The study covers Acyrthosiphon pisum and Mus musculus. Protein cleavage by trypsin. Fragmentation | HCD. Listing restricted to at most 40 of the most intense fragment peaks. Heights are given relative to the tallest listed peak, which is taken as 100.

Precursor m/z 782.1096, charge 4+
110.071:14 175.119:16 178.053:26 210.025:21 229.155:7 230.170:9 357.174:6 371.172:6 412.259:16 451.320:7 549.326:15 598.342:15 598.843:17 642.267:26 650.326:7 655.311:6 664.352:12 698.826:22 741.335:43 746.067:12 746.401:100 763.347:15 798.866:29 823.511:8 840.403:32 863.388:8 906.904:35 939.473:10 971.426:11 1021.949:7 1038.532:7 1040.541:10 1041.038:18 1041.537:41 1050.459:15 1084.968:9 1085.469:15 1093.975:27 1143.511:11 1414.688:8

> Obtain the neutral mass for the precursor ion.
3124.409 Da, where the mass equals 4 times (m/z − 1.00728).

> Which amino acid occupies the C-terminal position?
Arginine [R].

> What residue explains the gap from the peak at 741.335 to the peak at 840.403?
Gap 99.068: valine (V), residue mass 99.068.

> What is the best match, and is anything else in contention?
  VSHSAC(+57.02)VVVSGTESEAESSSGGELDDAFRR (confidence 99%)

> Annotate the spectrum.
110.07 (imm H), 175.12 (y1), 371.17 (b7++), 549.33 (y4), 642.27 (b6), 655.31 (y12++), 664.35 (y5), 698.83 (y13++), 741.34 (b7), 763.35 (y14++), 798.87 (y15++), 840.40 (b8), 863.39 (y16++), 906.90 (y17++), 939.47 (b9), 971.43 (y18++), 1021.95 (y19++), 1050.46 (y20++), 1084.97 (y21-H2O++), 1085.47 (y21-NH3++), 1093.98 (y21++), 1143.51 (y22++)

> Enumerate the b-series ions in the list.
b6, b7, b8 and b9.